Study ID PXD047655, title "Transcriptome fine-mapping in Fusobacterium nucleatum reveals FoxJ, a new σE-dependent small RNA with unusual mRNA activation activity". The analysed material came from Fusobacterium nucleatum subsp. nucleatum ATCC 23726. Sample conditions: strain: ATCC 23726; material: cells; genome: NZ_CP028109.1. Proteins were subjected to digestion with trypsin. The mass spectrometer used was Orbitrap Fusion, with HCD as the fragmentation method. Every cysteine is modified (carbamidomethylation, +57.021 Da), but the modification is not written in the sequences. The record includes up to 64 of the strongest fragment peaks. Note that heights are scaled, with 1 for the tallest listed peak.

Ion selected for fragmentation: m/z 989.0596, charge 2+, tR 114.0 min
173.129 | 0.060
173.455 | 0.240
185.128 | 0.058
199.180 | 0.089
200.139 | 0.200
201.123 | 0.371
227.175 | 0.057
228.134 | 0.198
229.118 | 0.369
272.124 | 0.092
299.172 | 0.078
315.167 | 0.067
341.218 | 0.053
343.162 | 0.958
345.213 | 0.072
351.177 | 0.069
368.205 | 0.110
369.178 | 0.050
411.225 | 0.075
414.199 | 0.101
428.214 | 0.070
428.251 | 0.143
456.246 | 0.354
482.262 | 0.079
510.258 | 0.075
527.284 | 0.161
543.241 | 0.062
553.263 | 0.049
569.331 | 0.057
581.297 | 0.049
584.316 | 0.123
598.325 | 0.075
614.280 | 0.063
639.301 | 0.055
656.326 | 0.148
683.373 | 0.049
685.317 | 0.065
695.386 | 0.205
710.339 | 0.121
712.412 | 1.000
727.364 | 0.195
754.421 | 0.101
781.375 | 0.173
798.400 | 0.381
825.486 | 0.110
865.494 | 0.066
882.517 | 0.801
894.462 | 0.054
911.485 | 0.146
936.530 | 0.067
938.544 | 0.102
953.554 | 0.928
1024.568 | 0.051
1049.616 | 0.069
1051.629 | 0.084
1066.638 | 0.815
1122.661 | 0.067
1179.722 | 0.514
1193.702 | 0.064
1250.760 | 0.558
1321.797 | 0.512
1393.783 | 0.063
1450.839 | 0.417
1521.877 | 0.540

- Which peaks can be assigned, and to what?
  185.13  IA internal
199.18  LL-28 internal
200.14  LN-28 internal
201.12  a2
227.18  LL internal
228.13  LN internal
229.12  b2
272.12  AEA internal
299.17  NIA internal
315.17  a3
341.22  LNI internal
343.16  b3
345.21  y3
368.21  PNR internal
428.21  NIAE internal
428.25  a4
456.25  b4
510.26  b5-17
527.28  b5
639.30  b6-17
656.33  b6
695.39  y6-17
710.34  b7-17
712.41  y6
727.36  b7
781.38  b8-17
798.40  b8
882.52  y8
894.46  b9-17
911.49  b9
936.53  y9-17
953.55  y9
1024.57  b10
1049.62  y10-17
1066.64  y10
1179.72  y11
1250.76  y12
1321.80  y13
1450.84  y14
1521.88  y15

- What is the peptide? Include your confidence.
  DLNIAEAALLAGIPNRPTK
ID confidence: 0.99

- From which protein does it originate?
  Penicillin-binding protein, 1A family (HMPREF0397_2079, D5RFU4), residues 192 to 210.

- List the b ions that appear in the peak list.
  b2, b3, b4, b5, b6, b7, b8, b9 and b10.

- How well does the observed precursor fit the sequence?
  From the calculated m/z, 989.0600, an error of -0.4 ppm follows.